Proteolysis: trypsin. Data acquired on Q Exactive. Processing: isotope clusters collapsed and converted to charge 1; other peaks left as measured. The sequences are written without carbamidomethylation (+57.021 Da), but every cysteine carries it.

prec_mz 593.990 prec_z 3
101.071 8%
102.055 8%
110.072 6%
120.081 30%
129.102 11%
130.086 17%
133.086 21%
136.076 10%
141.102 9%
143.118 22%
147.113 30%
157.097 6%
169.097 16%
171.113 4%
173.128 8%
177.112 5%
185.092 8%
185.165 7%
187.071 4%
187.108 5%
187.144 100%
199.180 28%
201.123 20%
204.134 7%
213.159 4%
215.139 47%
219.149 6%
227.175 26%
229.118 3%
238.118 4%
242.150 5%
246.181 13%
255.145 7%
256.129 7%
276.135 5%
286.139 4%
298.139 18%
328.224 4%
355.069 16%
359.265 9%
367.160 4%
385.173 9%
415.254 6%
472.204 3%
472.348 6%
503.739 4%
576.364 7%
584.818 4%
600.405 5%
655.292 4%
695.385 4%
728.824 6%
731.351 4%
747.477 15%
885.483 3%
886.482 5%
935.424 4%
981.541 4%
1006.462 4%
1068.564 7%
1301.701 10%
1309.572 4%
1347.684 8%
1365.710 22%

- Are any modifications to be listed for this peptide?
  Yes. Modification entry: oxidation on M10.

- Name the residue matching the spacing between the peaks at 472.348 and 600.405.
  Peak-to-peak difference 128.057; matches glutamine (Q), residue mass 128.059.

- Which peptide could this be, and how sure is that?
  TLISPAESSM(ox)FQILVK
ID confidence: confident, 99%

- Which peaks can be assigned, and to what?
    187.144 a2
  215.139 b2
  147.113 y1
  120.081 Imm-F
  199.180 internal LI-CO
  227.175 internal LI
  1365.710 y12
  201.123 internal IS
  298.139 internal PAE
  130.086 y1-NH3
  169.097 internal PA
  747.477 y6
  246.181 y2
  129.102 y1-H2O
  1301.701 y12-CH4SO
  141.102 internal PA-CO
  385.173 internal SPAE
  359.265 y3
  173.128 internal IS-CO
  185.092 internal SP
  101.071 Imm-Q
  102.055 Imm-E
  1347.684 y12-H2O
  185.165 internal LV-CO
  256.129 internal SPA
  157.097 internal SP-CO
  472.348 y4
  415.254 b4
  242.150 internal QI
  276.135 internal FQ
  600.405 y5
  238.118 internal SPA-H2O
  213.159 internal LV
  328.224 b3
  981.541 y8
  472.204 internal PAESS

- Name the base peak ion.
  m/z 187.144 is labelled a2, which refers to the first 2 residues (TL), charge 1+, minus CO.

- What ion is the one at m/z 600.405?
  m/z: 600.405 | Ion: y5 | Description: the last 5 residues (QILVK), charge 1+

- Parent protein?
  Periostin (postnb, A0A0R4IS83), residues 490 to 505.